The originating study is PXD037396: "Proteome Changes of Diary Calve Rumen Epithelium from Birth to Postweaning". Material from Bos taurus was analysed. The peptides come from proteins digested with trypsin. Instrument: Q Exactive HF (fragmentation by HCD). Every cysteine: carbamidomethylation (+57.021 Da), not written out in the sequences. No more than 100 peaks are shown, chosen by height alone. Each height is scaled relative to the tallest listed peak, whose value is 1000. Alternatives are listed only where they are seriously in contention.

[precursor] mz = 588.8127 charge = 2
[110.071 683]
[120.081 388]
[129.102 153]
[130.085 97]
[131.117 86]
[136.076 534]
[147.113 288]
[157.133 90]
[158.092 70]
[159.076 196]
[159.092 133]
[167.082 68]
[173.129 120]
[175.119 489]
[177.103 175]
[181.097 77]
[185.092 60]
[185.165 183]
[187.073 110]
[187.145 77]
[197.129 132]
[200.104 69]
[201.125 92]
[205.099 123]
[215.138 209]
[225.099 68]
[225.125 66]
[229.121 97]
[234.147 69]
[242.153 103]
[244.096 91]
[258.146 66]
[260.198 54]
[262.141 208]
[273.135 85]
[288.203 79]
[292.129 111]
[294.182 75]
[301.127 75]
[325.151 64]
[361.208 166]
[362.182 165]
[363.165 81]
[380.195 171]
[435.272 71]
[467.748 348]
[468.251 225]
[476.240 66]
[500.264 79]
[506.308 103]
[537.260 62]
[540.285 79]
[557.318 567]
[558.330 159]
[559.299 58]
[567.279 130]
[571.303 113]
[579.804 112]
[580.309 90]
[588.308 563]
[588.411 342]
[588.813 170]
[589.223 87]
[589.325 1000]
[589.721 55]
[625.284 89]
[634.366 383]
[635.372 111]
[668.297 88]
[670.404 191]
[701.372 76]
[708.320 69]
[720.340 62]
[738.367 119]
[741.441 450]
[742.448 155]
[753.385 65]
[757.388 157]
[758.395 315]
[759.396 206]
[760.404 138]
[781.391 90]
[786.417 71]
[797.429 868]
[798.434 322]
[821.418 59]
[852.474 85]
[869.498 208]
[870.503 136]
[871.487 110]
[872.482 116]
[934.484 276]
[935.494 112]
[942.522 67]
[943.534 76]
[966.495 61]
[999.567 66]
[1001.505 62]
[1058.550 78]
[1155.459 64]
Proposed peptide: ELHYQAFLR - very strong, 99%
Mods: none
Calculated mass: 1175.6087 Da
Mass error: +1.8 ppm
Explained intensity: 37%
Cleavages seen: 7 of 8
Specificity: one end was not made by the enzyme
Residues the ladder does not order: E1-L2
Peak identities: y6 797.429 | H immonium 110.071 | Y immonium 136.076 | y1 175.119 | F immonium 120.081 | y5 634.366 | y7^2 467.748 | y6 iso1 798.434 | y7 934.484 | y7^2 iso1 468.251 | a2 215.138 | b3 380.195 | p^2 588.813 | b3-18 362.182 | p-18^2 579.804 | y7 iso1 935.494 | y5 iso1 635.372 | y4 506.308 | p-18^2 iso1 580.309 | b6-17^2 363.165 | y2 288.203 | y3 435.272 | y1-17 158.092 | b2-18 225.125